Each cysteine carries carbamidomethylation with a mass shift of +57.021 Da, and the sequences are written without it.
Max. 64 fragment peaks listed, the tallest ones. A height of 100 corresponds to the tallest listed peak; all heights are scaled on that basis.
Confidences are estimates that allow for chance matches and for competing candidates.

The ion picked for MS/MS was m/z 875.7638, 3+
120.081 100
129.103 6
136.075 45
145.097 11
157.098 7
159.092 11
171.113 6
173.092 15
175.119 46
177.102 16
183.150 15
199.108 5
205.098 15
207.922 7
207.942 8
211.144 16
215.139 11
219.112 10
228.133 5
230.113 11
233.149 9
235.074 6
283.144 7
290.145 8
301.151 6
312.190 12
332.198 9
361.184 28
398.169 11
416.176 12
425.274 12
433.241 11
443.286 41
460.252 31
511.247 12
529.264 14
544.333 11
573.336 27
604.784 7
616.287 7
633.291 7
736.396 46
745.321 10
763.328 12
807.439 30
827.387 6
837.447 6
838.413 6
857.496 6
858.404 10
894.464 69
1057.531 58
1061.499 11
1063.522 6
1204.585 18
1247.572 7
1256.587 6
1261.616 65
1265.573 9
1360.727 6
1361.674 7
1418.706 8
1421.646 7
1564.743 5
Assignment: TAGADISM[Oxidation]IGQFGVGFYSAYLVADR (0.99)
Molecular formula: C118H177N29O37S
Mass error: +4.4 ppm
Intensity explained: 75%
Precursor neutral mass: 2624.270 Da
Peptide ends: one end was not made by the enzyme
Order taken from the database: T1-A2, I9-Q11, F12-G13
Peak assignments:
mz,ion
120.081,Imm-F
129.103,GV-CO internal
136.075,Imm-Y
145.097,a2+
157.098,GV internal
171.113,IG internal
173.092,b2+
175.119,y1+
177.102,FG-CO internal
205.098,FG internal
230.113,b3+
235.074,SM[Oxidation] internal
283.144,b4-H2O+
290.145,y2+
301.151,b4+
361.184,y3+
398.169,b5-H2O+
416.176,b5+
460.252,y4+
511.247,b6-H2O+
529.264,b6+
573.336,y5+
616.287,b7+
736.396,y6+
745.321,b8-H2O+
763.328,b8+
807.439,y7+
838.413,y15-NH3++
858.404,b9-H2O+
894.464,y8+
1057.531,y9+
1061.499,b11+
1204.585,y10+
1247.572,b13-H2O+
1261.616,y11+
1265.573,b13+
1421.646,b15+

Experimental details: The peptides result from digestion with trypsin. Acquisition details: instrument Q Exactive, fragmentation HCD.